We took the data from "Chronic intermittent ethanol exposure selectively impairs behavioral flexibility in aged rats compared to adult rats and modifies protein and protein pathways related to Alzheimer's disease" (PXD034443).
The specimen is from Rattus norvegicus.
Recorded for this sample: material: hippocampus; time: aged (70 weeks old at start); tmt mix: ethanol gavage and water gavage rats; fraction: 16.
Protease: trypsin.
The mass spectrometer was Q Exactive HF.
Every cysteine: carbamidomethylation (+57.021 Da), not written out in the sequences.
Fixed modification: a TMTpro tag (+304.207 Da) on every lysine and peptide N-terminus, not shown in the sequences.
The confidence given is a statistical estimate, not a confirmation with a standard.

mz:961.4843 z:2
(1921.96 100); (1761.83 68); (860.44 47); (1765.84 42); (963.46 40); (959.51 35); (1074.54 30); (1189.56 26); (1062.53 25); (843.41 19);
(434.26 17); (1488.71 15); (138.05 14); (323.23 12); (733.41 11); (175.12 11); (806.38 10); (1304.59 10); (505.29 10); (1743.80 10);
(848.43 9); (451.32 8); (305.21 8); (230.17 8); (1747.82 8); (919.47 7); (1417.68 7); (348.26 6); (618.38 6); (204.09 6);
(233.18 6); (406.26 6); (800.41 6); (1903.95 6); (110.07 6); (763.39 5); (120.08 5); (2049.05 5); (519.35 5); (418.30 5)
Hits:
* EALDDDVPPASFWR - secure
Modifications: only the fixed ones
Chemical formula: C81[13C]7H129N19[15N]2O27
Error: -0.1 ppm
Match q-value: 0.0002
Neutral mass: 1920.954 Da
Order not fixed by the main ion series: P9-W13
Fragment annotation: 120.08 = immonium F; 175.12 = y1; 305.21 = cleaved tag; 406.26 = a1; 434.26 = b1; 505.29 = b2; 618.38 = b3; 733.41 = b4; 763.39 = y6; 843.41 = y7-NH3; 848.43 = b5; 860.44 = y7; 959.51 = y8; 963.46 = b6; 1062.53 = b7; 1074.54 = y9; 1189.56 = y10; 1304.59 = y11; 1417.68 = y12; 1488.71 = y13; 1921.96 = parent